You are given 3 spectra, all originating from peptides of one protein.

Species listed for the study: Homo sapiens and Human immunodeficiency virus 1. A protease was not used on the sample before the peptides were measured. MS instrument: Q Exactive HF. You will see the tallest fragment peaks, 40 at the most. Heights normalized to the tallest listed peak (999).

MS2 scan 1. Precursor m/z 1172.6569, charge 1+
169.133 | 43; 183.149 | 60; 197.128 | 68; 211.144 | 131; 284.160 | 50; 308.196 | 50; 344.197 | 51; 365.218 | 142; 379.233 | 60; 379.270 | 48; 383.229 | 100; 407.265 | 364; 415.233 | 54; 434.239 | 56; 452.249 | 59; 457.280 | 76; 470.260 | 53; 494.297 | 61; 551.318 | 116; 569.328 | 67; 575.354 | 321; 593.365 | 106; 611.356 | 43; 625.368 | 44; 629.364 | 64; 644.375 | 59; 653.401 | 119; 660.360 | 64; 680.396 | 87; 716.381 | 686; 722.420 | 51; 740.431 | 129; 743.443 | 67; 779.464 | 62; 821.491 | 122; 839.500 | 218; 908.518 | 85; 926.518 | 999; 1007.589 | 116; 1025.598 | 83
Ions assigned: [(716.38, "y7"), (344.20, "b3"), (457.28, "b4"), (653.40, "b6"), (740.43, "b7"), (839.50, "b8"), (1025.60, "b10"), (722.42, "b7-18"), (821.49, "b8-18"), (908.52, "b9-18"), (1007.59, "b10-18"), (169.13, "int(VP-28)"), (183.15, "int(PL-28)"), (197.13, "int(VP)"), (211.14, "int(PL)"), (284.16, "int(PVS)"), (308.20, "int(PLP)"), (383.23, "int(PVSV)"), (407.27, "int(VPLP)"), (470.26, "int(PVSVS)"), (494.30, "int(PLPVS)"), (569.33, "int(PVSVSV)"), (593.37, "int(PLPVSV)")]
Putative IDs:
1. FVPLPVSVSVE (0.99)

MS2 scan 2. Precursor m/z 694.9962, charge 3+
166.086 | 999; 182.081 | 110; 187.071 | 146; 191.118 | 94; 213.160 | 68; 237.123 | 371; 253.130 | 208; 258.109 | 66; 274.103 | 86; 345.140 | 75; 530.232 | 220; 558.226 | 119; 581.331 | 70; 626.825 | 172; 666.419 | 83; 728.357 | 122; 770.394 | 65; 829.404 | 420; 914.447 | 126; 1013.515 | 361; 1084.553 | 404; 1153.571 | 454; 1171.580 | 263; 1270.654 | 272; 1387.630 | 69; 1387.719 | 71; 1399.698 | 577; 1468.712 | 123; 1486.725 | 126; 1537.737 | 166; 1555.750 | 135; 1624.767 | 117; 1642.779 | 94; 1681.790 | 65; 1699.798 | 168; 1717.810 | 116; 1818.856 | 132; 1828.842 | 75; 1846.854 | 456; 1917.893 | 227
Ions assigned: [(166.09, "y1"), (237.12, "y2"), (770.39, "b6"), (914.45, "b8"), (1013.52, "b9"), (1084.55, "b10"), (1171.58, "b11"), (1270.65, "b12"), (1399.70, "b13"), (1486.73, "b14"), (1717.81, "b17"), (1846.85, "b18"), (1917.89, "b19"), (253.13, "b4-17^2"), (1153.57, "b11-18"), (626.83, "b12-18^2"), (1468.71, "b14-18"), (1555.75, "b15-18"), (1642.78, "b16-18"), (1699.80, "b17-18"), (1828.84, "b18-18"), (1818.86, "a18"), (187.07, "int(GE)"), (258.11, "int(GEA)"), (274.10, "int(SGE)"), (345.14, "int(SGEA)")]
Putative IDs:
1. DLRHTFSGVASVESSSGEAF (0.99)

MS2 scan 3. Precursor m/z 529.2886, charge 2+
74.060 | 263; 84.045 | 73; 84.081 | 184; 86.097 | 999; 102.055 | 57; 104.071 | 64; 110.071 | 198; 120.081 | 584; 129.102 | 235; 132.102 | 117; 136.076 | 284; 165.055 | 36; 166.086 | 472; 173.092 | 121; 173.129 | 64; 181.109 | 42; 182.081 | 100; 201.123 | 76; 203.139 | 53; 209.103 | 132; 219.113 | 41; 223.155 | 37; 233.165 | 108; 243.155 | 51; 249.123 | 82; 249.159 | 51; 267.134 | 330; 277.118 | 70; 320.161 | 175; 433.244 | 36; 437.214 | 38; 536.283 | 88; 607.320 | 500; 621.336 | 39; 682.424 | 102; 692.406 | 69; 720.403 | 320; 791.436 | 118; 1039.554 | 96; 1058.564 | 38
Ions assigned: [(166.09, "y1"), (267.13, "y2"), (209.10, "b2"), (437.21, "b4"), (536.28, "b5"), (607.32, "b6"), (720.40, "b7"), (791.44, "b8"), (249.12, "y2-18"), (320.16, "y3-18"), (433.24, "y4-18"), (181.11, "a2"), (692.41, "a7"), (173.09, "int(AT)"), (74.06, "imm. T"), (84.05, "imm. E-18"), (86.10, "imm. L/I"), (102.06, "imm. E"), (110.07, "imm. H"), (120.08, "imm. F")]
Putative IDs:
1. HAVEVALATF (0.99)

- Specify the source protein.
  Alpha-2-HS-glycoprotein (AHSG, P12763, Bos taurus).

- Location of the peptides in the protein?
  HAVEVALATF (162-171), FVPLPVSVSVE (190-200), DLRHTFSGVASVESSSGEAF (310-329).

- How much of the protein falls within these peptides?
  The peptides include 41 of the 359 residues of the protein (11%).